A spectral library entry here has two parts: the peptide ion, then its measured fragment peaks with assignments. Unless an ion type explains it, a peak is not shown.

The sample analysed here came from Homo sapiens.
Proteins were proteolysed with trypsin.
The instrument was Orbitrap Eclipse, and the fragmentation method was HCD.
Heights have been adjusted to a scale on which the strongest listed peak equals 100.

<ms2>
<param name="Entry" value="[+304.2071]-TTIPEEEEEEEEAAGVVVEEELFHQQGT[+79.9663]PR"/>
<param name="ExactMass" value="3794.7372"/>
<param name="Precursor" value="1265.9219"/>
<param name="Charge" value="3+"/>
<MZ>110.071 171.149 175.118 199.107 199.143 201.086 227.102 228.134 229.118 231.097 241.081 254.160 255.144 256.165 257.139 259.092 266.124 272.171 285.134 305.214 312.118 330.129 355.208 356.144 370.123 388.134 406.262 412.229 413.193 479.314 485.186 489.299 507.309 517.176 540.288 592.398 602.383 614.228 620.393 668.345 743.270 805.403 846.487 952.470 975.528 1065.552 1104.570 1194.596 1233.613 1323.637 1362.652 1452.679 1491.698 1551.749 1650.812 1806.901 1807.907</MZ>
<rel>5 2 12 3 2 2 10 2 2 5 22 2 5 2 2 22 4 45 2 2 2 2 4 15 14 12 12 5 2 2 16 8 36 3 3 18 14 12 100 6 10 7 13 6 13 4 13 5 10 5 6 5 2 5 4 2 2</rel>
<annotation>"Imm-H" "internal-VV-CO" "y1" "internal-PE-CO" "internal-VV" "internal-EA" "internal-PE" "internal-AGV" "internal-VE" "internal-EE-CO" "internal-EE-H2O" "y2-H2O" "y2-NH3" "internal-GVV" "internal-FH-CO" "internal-EE" "internal-HQ" "y2" "internal-FH" "whole tag" "internal-EEA-H2O" "internal-EEA" "y3-H3PO4" "internal-PEE" "internal-EEE-H2O" "internal-EEE" "b1" "y4-H3PO4" "internal-FHQ" "a2" "internal-PEEE" "b2-H2O" "b2" "internal-EEEE" "y5-H3PO4" "a3" "b3-H2O" "internal-PEEEE" "b3" "y6-H3PO4" "internal-PEEEEE" "y7-H3PO4" "b5" "y8-H3PO4" "b6" "y9-H3PO4" "b7" "y10-H3PO4" "b8" "y11-H3PO4" "b9" "y12-H3PO4" "b10" "y13-H3PO4" "y14-H3PO4" "y16-H3PO4" "y16-H3PO4 isotope"</annotation>
</ms2>
Estimated probability: 0.99

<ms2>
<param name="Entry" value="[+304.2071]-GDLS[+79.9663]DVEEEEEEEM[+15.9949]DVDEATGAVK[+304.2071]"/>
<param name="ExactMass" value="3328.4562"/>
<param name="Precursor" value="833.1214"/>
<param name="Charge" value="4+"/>
<MZ>159.076 212.102 217.081 229.117 230.113 231.097 241.081 245.076 259.074 259.092 263.069 277.084 305.214 316.113 362.137 362.235 370.123 374.100 388.116 388.134 392.111 406.127 451.319 477.163 477.262 521.154 550.387 590.346 621.424 659.367 678.445 774.393 779.492 850.529 872.370 873.461 943.443 961.561 971.437 979.571 1002.503 1076.586 1094.598 1100.479 1131.544 1229.521 1260.587 1389.627 1518.670</MZ>
<rel>6 3 3 3 5 8 31 10 5 38 9 3 5 4 6 4 18 11 8 12 7 3 100 5 20 5 58 7 16 7 37 61 16 6 19 38 4 3 14 3 29 3 5 11 19 6 11 6 4</rel>
<annotation>"internal-TG" "internal-ATG-H2O" "internal-DE-CO" "internal-DL" "internal-ATG" "internal-EE-CO" "internal-EE-H2O" "internal-DE" "internal-EM[+15.9949]-H2O" "internal-EE" "internal-M[+15.9949]D" "internal-EM[+15.9949]" "whole tag" "internal-DEA" "internal-M[+15.9949]DV" "b1" "internal-EEE-H2O" "internal-EM[+15.9949]D-H2O" "internal-EEM[+15.9949]-H2O" "internal-EEE" "internal-EM[+15.9949]D" "internal-EEM[+15.9949]" "y1" "internal-M[+15.9949]DVD" "b2" "internal-EEM[+15.9949]D" "y2" "b3" "y3" "b4-H3PO4" "y4" "b5-H3PO4" "y5" "y6" "b5" "b6-H3PO4" "a6" "y7-H2O" "b6" "y7" "b7-H3PO4" "y8-H2O" "y8" "b7" "b8-H3PO4" "b8" "b9-H3PO4" "b10-H3PO4" "b11-H3PO4"</annotation>
</ms2>
Estimated probability: 0.99

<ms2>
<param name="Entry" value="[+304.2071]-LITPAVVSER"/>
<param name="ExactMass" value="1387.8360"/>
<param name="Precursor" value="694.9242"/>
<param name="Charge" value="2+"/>
<MZ>158.092 175.119 268.165 270.144 287.135 304.161 305.214 367.233 369.213 374.166 390.303 391.193 418.298 454.266 473.235 490.261 503.388 531.382 589.329 614.419 632.430 660.367 685.919 740.392 757.419 772.524 800.519 840.456 841.440 858.466 871.592 899.586 971.549 998.654</MZ>
<rel>12 89 38 11 7 10 30 20 15 25 42 16 100 7 11 18 7 60 8 18 79 5 18 23 82 8 73 5 8 51 6 40 98 12</rel>
<annotation>"y1-NH3" "y1" "internal-PAV" "internal-TPA" "y2-NH3" "y2" "whole tag" "internal-PAVV" "internal-TPAV" "y3-NH3" "a1" "y3" "b1" "internal-PAVVS" "y4-NH3" "y4" "a2" "b2" "y5" "b3-H2O" "b3" "y6" "p-H2O++" "y7-NH3" "y7" "a5" "b5" "y8-H2O" "y8-NH3" "y8" "a6" "b6" "y9" "b7"</annotation>
</ms2>
Estimated probability: 0.99

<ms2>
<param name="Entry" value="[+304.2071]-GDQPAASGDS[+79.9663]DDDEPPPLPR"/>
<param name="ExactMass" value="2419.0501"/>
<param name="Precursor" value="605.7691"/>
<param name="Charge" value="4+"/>
<MZ>141.102 167.117 169.097 175.119 183.149 195.112 203.066 211.144 231.061 240.134 241.657 242.077 245.076 255.145 260.087 272.171 290.184 305.214 308.196 338.710 362.235 385.255 405.249 465.281 477.263 482.308 562.334 577.326 579.360 587.310 588.294 659.387 676.412 702.374 745.416 756.384 773.410 787.444 805.455 816.452 844.446 913.467 920.481 931.478</MZ>
<rel>5 4 7 7 4 7 2 3 3 4 8 3 5 17 3 24 48 5 8 36 9 6 7 2 66 70 9 18 84 2 7 4 100 5 8 4 24 6 5 4 15 2 4 5</rel>
<annotation>"internal-PA-CO" "internal-PP-CO" "internal-PA" "y1" "internal-PL-CO" "internal-PP" "internal-DD-CO" "internal-PL" "internal-DD" "internal-PAA" "y4++" "internal-SGD-H2O" "internal-DE" "y2-NH3" "internal-SGD" "y2" "y5++" "whole tag" "internal-PPL" "y6++" "b1" "y3" "internal-PPPL" "y4-NH3" "b2" "y4" "y5-NH3" "a3" "y5" "b3-H2O" "b3-NH3" "y6-NH3" "y6" "b4" "a5" "b5-NH3" "b5" "y7-H2O" "y7" "a6" "b6" "b7-H2O" "y8" "b7"</annotation>
</ms2>
Estimated probability: 0.90
Other candidates: [+304.2071]-GDQPAAS[+79.9663]GDSDDDEPPPLPR (prob. 0.10)

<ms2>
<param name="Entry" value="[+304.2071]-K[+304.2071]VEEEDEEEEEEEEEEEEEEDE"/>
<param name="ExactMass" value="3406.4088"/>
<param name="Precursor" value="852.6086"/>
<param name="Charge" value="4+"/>
<MZ>148.060 245.076 263.086 305.213 369.262 374.118 418.795 483.316 547.838 612.359 669.872 670.375 734.395 734.896 798.916 799.416 863.436 863.937 918.952 927.957 928.458 992.479 992.979</MZ>
<rel>58 57 44 38 16 19 19 30 14 29 85 86 53 74 79 100 53 85 15 37 71 32 53</rel>
<annotation>"y1" "y2-H2O" "y2" "whole tag" "b1++" "y3-H2O" "b2++" "b3++" "b4++" "b5++" "b6++" "b6++ isotope" "b7++" "b7++ isotope" "b8++" "b8++ isotope" "b9++" "b9++ isotope" "b10-H2O++" "b10++" "b10++ isotope" "b11++" "b11++ isotope"</annotation>
</ms2>
Estimated probability: 0.99